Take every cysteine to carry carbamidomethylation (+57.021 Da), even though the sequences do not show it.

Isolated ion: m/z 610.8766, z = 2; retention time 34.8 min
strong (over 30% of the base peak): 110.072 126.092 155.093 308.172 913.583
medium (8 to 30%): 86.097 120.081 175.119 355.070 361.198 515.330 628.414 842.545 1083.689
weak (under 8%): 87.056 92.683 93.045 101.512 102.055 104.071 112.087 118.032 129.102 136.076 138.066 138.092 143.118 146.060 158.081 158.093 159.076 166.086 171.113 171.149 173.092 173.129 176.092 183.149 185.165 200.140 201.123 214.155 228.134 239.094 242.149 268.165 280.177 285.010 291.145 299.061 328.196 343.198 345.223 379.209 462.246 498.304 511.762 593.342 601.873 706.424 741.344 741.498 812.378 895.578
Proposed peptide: HK(ac)ATLLGLGLR
Confidence in the match: 0.90
Mods: acetylation on K2
Elemental formula: C55H97N17O14
Calculated monoisotopic mass: 1219.7401 Da
Mass error: -1.2 ppm
Explained intensity: 74%
Bond coverage: 8 of 10
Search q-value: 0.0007
Precursor neutral mass: 1219.739 Da
Order not fixed by the main ion series: G7-L8, G9-L10
Peak assignments:
* 86.097 = Imm-L/I
* 110.072 = Imm-H
* 112.087 = Imm-R-NH3
* 126.092 = Imm-K(ac)-NH3
* 143.118 = Imm-K(ac)
* 158.093 = y1-NH3+
* 171.113 = internal LG
* 173.092 = internal AT
* 175.119 = y1+
* 214.155 = internal K(ac)A-CO
* 228.134 = internal GLG
* 242.149 = internal K(ac)A
* 280.177 = a2+
* 291.145 = b2-NH3+
* 308.172 = b2+
* 328.196 = y3-NH3+
* 343.198 = internal K(ac)AT
* 345.223 = y3+
* 361.198 = b3-H2O+
* 379.209 = b3+
* 462.246 = b4-H2O+
* 498.304 = y5-NH3+
* 515.330 = y5+
* 593.342 = b5+
* 601.873 = p-H2O++
* 628.414 = y6+
* 706.424 = b6+
* 741.498 = y7+
* 842.545 = y8+
* 895.578 = y9-H2O+
* 913.583 = y9+
* 1083.689 = y10+

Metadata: Sample details: method: data-dependent acquisition. Protease for the digest: trypsin. The fragmentation method was HCD.